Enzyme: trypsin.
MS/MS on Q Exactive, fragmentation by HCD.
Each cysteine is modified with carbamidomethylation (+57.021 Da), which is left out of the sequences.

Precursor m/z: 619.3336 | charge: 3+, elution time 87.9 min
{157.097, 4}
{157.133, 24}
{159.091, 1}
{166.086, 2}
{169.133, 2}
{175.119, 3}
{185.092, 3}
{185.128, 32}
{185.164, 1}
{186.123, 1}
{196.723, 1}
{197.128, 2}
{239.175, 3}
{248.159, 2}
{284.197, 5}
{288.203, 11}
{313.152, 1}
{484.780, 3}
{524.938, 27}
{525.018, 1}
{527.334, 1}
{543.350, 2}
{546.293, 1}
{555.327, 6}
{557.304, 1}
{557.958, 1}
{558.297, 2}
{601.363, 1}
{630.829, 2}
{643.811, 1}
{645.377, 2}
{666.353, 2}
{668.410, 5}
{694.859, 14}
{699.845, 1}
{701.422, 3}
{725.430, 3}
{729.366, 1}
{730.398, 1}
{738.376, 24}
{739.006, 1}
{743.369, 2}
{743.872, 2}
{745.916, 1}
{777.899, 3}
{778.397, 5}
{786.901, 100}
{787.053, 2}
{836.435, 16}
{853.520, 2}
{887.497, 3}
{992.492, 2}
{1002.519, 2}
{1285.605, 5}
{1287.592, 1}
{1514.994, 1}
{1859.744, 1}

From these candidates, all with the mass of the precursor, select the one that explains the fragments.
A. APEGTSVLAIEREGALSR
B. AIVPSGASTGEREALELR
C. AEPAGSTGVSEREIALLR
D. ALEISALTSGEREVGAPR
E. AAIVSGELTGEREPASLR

B.

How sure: 0.99
Annotation: 786.901 is y15++; 185.128 is b2; 524.938 is y15+++; 738.376 is y14++; 157.133 is a2; 836.435 is y16++; 694.859 is y13++; 288.203 is y2; 284.197 is b3; 778.397 is y15-H2O++ 13C; 157.097 is internal PS-CO; 777.899 is y15-H2O++; 185.092 is internal PS; 175.119 is y1; 197.128 is internal VP; 630.829 is y11++; 558.297 is y16+++ 13C; 666.353 is y12++; 169.133 is internal VP-CO; 729.366 is y14-H2O++; 557.958 is y16+++; 601.363 is y5; 313.152 is internal PSGA